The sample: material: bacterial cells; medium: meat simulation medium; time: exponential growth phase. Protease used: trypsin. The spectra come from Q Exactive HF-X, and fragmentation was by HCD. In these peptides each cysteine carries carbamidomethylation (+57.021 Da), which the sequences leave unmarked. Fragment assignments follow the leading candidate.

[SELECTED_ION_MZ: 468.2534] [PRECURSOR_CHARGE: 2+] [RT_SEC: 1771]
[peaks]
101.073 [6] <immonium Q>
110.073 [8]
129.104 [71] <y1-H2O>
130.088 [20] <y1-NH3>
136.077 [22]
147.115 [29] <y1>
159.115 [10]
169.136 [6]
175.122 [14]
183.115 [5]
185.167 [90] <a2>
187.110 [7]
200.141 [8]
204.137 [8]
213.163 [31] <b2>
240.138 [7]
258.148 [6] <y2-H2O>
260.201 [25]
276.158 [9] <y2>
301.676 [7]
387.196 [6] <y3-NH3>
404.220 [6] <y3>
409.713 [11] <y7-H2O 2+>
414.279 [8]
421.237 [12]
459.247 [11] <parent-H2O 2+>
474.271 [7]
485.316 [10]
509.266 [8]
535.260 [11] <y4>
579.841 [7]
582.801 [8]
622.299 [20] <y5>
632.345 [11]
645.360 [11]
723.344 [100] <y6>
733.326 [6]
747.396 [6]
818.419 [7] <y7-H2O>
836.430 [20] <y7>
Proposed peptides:
#1 VLTSMQEK, very high, 99%
Modifications: none | Elemental formula: C39H70N10O14S | Theoretical neutral mass: 934.4794 Da | Error: +13.8 ppm | Explained intensity: 67% | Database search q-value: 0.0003 | Protein: Amidohydrolase (RAK27_02395, A0AAW9K251) | Protein positions: 114-121 | Precursor neutral mass: 934.492 Da | Order not fixed by the main ion series: none